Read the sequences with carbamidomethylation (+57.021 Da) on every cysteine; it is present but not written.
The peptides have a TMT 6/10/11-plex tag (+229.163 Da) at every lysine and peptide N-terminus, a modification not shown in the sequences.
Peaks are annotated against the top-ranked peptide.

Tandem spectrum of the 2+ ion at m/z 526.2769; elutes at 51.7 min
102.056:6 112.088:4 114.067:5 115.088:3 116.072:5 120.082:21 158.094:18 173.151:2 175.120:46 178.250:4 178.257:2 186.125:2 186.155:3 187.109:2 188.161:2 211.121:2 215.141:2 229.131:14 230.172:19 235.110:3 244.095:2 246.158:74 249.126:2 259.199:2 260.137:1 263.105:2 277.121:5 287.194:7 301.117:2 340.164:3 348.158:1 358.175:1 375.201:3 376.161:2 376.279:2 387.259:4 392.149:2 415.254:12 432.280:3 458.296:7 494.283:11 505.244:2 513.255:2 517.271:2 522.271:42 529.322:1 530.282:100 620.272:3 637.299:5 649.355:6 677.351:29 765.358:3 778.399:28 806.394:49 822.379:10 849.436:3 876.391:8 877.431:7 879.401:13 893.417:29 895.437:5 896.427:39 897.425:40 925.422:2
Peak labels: y1 +R (175.120); y2 +A (246.158); y3 +E (375.201); y4 +F (522.271); y5 +D (637.299); y6 +Q (765.358); b1 +G (287.194); b2 +Q (415.254); b3 +D (530.282); b4 +F (677.351); b5 +E (806.394); b6 +A (877.431); y1-NH3 (158.094); y2-NH3 (229.131); y3-NH3 (358.175); y4-NH3 (505.244); y5-NH3 (620.272); b3-NH3 (513.255); a1 (259.199); a2 (387.259); a4 (649.355); a5 (778.399); a6 (849.436); prec-H2O^2 (517.271); int DF-CO (235.110); int QD (244.095); int FE-CO (249.126); int DF (263.105); int FE (277.121); int FEA (348.158); int DFE (392.149); Imm-E (102.056); Imm-R-NH3 (112.088); Imm-F (120.082); intact tag (230.172)
What it could be:
- GQDFEAR - almost certain
Mods: only the fixed ones | Calculated mass: 1050.5297 Da | Mass error: +9.1 ppm | Matched intensity: 72% | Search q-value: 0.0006 | From protein: Iron-containing alcohol dehydrogenase (Dhaf_0514, B8FUT5) | Neutral mass: 1050.539 Da | Peptide ends: one end was not made by the enzyme

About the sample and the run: The sample was prepared from Desulfitobacterium hafniense DCB-2. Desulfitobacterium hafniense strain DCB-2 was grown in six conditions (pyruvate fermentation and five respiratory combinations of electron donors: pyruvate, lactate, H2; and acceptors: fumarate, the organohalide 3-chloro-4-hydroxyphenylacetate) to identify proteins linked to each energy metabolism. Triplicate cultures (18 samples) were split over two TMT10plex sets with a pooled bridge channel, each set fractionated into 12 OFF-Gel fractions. Sample conditions: strain: DCB-2; material: cells; extract: OFF-Gel peptide fraction; fraction: 01. The peptides result from digestion with trypsin. Data were collected with HCD fragmentation on Orbitrap Fusion Lumos.